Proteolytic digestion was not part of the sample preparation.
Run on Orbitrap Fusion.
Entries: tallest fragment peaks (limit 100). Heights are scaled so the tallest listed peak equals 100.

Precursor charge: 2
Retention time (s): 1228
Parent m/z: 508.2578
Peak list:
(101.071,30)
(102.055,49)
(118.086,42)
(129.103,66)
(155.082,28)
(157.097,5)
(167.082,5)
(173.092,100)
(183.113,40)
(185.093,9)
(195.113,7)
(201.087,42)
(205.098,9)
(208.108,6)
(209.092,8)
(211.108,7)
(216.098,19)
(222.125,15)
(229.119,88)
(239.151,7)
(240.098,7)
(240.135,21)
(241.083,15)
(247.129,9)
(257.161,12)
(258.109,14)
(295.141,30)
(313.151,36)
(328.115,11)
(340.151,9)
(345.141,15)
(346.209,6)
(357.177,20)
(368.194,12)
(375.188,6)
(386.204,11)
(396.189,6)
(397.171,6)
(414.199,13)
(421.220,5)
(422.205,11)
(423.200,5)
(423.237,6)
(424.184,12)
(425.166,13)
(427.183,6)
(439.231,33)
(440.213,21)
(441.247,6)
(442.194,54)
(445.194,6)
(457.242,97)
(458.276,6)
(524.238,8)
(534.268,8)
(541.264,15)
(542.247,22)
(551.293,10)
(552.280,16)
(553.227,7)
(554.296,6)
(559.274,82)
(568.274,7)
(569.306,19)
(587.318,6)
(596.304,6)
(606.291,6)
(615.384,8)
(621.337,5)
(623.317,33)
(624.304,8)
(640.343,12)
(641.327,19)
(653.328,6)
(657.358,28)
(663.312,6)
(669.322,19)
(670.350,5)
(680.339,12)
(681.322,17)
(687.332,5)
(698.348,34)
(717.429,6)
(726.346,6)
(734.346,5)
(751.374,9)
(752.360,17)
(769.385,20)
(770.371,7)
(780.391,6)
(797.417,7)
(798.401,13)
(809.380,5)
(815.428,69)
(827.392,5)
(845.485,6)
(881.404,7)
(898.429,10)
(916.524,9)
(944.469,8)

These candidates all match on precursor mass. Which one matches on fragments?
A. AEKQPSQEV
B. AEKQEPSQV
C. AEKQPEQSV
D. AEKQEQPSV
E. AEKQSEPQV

Choice A (AEKQPSQEV).

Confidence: high, 99%
Explained peaks:
  101.07 Q immonium
  102.06 E immonium
  118.09 y1
  157.10 internal PS-CO
  167.08 internal PS-H2O
  173.09 a2
  185.09 internal PS
  201.09 b2
  216.10 internal SQ
  229.12 y2-H2O
  240.10 internal QE-H2O
  247.13 y2
  257.16 internal KQ
  258.11 internal QE
  295.14 internal QPS-H2O
  313.15 internal QPS
  345.14 internal SQE
  357.18 y3-H2O
  368.19 internal EKQ-H2O
  375.19 y3
  386.20 internal EKQ
  439.23 b4-H2O
  440.21 b4-NH3
  441.25 internal KQPS
  442.19 internal PSQE
  445.19 y4-NH3
  457.24 b4
  541.26 y5-H2O
  542.25 y5-NH3
  554.30 b5
  559.27 y5
  623.32 b6-H2O
  624.30 b6-NH3
  641.33 b6
  669.32 y6-H2O
  687.33 y6
  751.37 b7-H2O
  752.36 b7-NH3
  769.39 b7
  797.42 y7-H2O
  798.40 y7-NH3
  815.43 y7
  881.40 b8-NH3
  898.43 b8
  944.47 y8